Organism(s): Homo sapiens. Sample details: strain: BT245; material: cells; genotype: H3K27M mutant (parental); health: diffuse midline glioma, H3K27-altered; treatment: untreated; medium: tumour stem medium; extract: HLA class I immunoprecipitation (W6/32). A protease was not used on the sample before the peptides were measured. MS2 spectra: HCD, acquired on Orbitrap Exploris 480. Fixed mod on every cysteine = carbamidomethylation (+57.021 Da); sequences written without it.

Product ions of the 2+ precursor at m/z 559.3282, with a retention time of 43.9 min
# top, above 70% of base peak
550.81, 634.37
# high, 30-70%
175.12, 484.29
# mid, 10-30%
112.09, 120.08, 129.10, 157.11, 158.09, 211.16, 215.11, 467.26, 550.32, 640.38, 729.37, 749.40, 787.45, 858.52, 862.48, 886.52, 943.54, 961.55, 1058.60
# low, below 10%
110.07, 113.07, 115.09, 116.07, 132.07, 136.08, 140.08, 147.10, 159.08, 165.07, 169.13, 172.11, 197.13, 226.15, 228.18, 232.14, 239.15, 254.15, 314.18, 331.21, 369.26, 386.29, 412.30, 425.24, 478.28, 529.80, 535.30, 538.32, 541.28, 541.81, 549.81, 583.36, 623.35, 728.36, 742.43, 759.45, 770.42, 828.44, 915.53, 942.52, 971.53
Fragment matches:
175.12 → y1
232.14 → y2
331.21 → y3
478.28 → y4
535.30 → y5
634.37 → y6
749.40 → y7
862.48 → y8
961.55 → y9
369.26 → b3
484.29 → b4
583.36 → b5
640.38 → b6
787.45 → b7
886.52 → b8
943.54 → b9
157.11 → y1-H2O
158.09 → y1-NH3
215.11 → y2-NH3
314.18 → y3-NH3
239.15 → b2-NH3
467.26 → b4-NH3
623.35 → b6-NH3
770.42 → b7-NH3
228.18 → a2
759.45 → a7
858.52 → a8
550.81 → prec-NH3++
112.09 → immonium R-NH3
120.08 → immonium F
Assignment: RVLDVGFVGR
P(correct): 0.99
PTMs: none | Mass error: +1.3 ppm | Organism: Homo sapiens | Order not fixed by the main ion series: none